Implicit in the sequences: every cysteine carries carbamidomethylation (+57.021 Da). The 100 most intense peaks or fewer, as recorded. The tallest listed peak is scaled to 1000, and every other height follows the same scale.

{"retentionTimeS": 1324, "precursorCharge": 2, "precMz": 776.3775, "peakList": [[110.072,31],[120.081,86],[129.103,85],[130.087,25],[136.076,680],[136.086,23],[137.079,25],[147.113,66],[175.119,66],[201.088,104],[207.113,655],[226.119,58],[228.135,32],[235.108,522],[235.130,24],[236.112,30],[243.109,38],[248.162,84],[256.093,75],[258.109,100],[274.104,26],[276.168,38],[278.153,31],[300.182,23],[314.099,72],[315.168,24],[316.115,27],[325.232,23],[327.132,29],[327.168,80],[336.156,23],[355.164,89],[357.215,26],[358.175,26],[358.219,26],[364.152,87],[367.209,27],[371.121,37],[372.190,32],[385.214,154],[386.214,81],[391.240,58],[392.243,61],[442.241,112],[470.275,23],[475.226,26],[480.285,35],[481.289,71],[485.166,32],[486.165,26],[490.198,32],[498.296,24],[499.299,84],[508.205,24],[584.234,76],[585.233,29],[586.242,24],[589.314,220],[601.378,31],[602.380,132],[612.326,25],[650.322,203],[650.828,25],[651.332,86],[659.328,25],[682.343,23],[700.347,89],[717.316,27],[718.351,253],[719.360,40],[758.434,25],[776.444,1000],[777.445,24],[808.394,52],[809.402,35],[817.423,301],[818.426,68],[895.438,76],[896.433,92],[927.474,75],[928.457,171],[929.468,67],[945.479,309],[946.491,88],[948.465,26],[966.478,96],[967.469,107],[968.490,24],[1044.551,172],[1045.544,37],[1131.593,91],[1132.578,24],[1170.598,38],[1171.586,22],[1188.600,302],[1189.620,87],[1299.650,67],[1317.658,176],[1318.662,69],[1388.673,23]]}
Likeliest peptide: YAEGSVQVEFGHTK, 99%
PTMs: none
Precursor error: +2.5 ppm
Matched intensity: 64%
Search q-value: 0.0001
Protein: Ribonuclease PH (rph, Q1DAT4)
Observed mass: 1550.740 Da
Marked peaks: 136.076 [Imm-Y] | 207.113 [a2] | 235.108 [b2] | 945.479 [y8] | 1188.600 [y11] | 817.423 [y7] | 718.351 [y6] | 589.314 [y5] | 650.322 [y12-H2O(2+)] | 1317.658 [y12] | 1044.551 [y9] | 928.457 [y8-NH3] | 385.214 [y3] | 442.241 [y4] | 201.088 [int. AE] | 258.109 [int. AEG] | 1131.593 [y10] | 700.347 [y6-H2O] | 364.152 [b3] | 120.081 [Imm-F] | 129.103 [y1-H2O] | 248.162 [y2] | 386.214 [y3 M+1] | 256.093 [int. EGS-H2O] | 927.474 [y8-H2O] | 1318.662 [y12 M+1] | 818.426 [y7 M+1] | 1299.650 [y12-H2O] | 929.468 [y8-NH3 M+1] | 147.113 [y1] | 719.360 [y6 M+1] | 1170.598 [y11-H2O] | 372.190 [int. GSVQ] | 228.135 [int. VQ] | 490.198 [b5-H2O] | 110.072 [Imm-H] | 236.112 [b2 M+1] | 717.316 [b7-H2O] | 367.209 [y3-H2O] | 274.104 [int. EGS] | 659.328 [y12(2+)] | 650.828 [y12-H2O(2+) M+1] | 137.079 [Imm-Y M+1] | 130.087 [y1-NH3] | 508.205 [b5] | 315.168 [int. SVQ] | 1388.673 [y13] | 336.156 [a3] | 1171.586 [y11-NH3]

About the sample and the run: Sample origin: Myxococcus xanthus DK 1622. Sample details: strain: DK1622 derivative. Protein digestion was performed with trypsin. The mass spectrometer used for acquisition was Q Exactive.